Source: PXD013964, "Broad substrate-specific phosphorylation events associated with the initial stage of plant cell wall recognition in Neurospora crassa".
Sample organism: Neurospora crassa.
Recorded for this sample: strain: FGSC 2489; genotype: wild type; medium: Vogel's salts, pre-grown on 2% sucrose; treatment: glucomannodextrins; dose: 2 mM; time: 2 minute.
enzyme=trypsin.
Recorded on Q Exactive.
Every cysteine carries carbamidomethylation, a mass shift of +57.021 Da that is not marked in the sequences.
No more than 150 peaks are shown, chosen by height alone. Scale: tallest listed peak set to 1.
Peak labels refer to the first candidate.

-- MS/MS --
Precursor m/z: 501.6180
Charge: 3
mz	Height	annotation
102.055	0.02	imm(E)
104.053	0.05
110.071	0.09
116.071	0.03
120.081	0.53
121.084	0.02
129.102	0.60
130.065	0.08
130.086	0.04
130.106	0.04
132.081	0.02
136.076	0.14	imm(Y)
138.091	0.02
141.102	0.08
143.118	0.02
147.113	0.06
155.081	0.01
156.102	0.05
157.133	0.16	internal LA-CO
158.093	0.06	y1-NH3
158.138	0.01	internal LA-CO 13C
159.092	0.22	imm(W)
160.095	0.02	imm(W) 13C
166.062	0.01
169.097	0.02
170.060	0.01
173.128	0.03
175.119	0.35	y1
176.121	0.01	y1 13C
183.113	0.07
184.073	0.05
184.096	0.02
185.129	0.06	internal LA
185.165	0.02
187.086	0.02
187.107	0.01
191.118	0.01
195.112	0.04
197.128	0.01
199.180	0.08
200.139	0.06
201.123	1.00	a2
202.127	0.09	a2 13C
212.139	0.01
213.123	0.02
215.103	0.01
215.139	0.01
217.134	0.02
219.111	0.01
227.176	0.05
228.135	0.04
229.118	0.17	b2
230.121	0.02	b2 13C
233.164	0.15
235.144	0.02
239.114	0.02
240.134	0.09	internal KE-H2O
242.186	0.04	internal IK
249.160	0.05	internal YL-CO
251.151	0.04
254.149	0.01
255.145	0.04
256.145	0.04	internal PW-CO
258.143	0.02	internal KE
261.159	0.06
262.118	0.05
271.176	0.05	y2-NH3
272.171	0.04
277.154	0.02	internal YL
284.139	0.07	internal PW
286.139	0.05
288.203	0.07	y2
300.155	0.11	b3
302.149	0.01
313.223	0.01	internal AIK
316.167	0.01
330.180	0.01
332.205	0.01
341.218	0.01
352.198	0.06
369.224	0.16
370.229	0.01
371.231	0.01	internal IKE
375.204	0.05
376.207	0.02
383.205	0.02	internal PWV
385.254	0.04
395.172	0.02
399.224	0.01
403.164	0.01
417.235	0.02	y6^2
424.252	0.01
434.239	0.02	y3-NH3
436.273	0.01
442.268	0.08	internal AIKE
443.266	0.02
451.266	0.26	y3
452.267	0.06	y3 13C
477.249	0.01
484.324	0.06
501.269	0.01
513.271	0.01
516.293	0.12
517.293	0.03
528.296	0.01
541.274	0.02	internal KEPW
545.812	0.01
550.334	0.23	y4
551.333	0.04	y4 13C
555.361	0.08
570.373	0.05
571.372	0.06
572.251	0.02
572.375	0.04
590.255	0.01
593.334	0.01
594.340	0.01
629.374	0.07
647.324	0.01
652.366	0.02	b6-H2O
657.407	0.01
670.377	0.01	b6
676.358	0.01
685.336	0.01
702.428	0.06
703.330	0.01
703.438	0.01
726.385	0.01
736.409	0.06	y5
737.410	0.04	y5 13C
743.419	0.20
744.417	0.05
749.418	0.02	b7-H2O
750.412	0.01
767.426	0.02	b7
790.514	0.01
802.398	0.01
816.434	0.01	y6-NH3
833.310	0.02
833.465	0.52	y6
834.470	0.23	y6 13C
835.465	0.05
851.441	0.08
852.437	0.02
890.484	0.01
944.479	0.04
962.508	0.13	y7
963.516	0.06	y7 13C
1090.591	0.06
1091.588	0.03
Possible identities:
- DLAIKEPWVYLR	almost certain, 99%
Molecular formula: C72H111N17O18
Calculated monoisotopic mass: 1501.8293 Da
Bonds covered: 9 of 11
Observed mass: 1501.832 Da